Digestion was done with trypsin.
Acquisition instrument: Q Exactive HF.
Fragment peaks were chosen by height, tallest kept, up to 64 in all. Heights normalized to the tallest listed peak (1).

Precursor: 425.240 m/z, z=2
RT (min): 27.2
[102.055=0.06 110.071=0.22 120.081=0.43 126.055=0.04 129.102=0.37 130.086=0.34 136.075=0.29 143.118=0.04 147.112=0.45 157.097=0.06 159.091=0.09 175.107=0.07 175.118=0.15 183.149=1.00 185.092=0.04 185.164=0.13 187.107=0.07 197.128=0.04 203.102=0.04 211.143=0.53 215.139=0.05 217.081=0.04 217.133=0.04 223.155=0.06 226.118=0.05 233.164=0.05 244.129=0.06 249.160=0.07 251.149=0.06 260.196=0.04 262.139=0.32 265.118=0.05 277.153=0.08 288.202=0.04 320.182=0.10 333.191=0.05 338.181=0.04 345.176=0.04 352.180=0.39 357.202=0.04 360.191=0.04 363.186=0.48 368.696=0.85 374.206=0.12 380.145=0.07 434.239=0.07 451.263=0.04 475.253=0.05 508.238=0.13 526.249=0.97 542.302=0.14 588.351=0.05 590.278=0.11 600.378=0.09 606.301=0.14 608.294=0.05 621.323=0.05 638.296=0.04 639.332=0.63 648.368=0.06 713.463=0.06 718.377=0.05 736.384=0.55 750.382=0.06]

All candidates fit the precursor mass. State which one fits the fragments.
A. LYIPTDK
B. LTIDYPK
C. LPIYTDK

Answer C: LPIYTDK. Series b and y, matched ions: 6 for A, 4 for B and 8 for C.

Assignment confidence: 99%
Fragment ions:
y1-H2O: 129.102
y1-NH3: 130.086
immonium Y: 136.075
y1: 147.112
a2: 183.149
b2: 211.143
int TD: 217.081
y2-H2O: 244.129
int IY-CO: 249.160
y2: 262.139
int YT: 265.118
int IY: 277.153
y3-H2O: 345.176
y3: 363.186
y6^2: 368.696
int PIY: 374.206
int YTD: 380.145
int PIYT: 475.253
y4-H2O: 508.238
y4: 526.249
int PIYTD: 590.278
y5-H2O: 621.323
y5: 639.332
y6-H2O: 718.377
y6: 736.384